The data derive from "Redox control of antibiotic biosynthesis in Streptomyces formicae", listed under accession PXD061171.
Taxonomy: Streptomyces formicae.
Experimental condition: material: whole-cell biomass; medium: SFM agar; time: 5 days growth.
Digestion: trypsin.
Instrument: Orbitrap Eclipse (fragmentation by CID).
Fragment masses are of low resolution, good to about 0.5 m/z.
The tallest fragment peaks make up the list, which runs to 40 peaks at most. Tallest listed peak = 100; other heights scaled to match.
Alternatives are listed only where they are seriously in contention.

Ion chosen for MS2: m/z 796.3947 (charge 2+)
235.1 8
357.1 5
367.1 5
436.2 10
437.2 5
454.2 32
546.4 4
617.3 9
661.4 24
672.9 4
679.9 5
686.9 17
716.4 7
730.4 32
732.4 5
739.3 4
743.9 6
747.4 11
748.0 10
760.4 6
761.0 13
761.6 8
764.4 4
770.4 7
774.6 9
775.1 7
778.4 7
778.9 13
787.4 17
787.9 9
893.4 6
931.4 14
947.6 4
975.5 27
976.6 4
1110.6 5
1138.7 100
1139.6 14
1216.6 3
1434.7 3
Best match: [TMTpro]-AAVDAGWYPHSN
Est. probability: 99%
Modifications: a TMTpro tag on the N-terminus
Chemical formula: C66[13C]7H103N17[15N]2O21
Precursor error: -0.2 ppm
Explained intensity: 68%
Bond coverage: 9 of 11
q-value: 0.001
Protein: Electron transfer flavoprotein, alpha subunit (KY5_0896c, A0A291Q368)
Location: 235-246
Species: Streptomyces formicae
Residues whose order the peaks leave open: A2-V3, G6-W7
Peak identities:
357.1  y3
436.2  y4-H2O
454.2  y4
546.4  b3
617.3  y5
661.4  b4
686.9  b10(2+)
730.4  b11(2+)
732.4  b5
787.4  precursor-H2O(2+)
931.4  y8
947.6  a7
975.5  b7
976.6  b7 M+1
1110.6  a8
1138.7  b8
1139.6  b8 M+1
1216.6  y11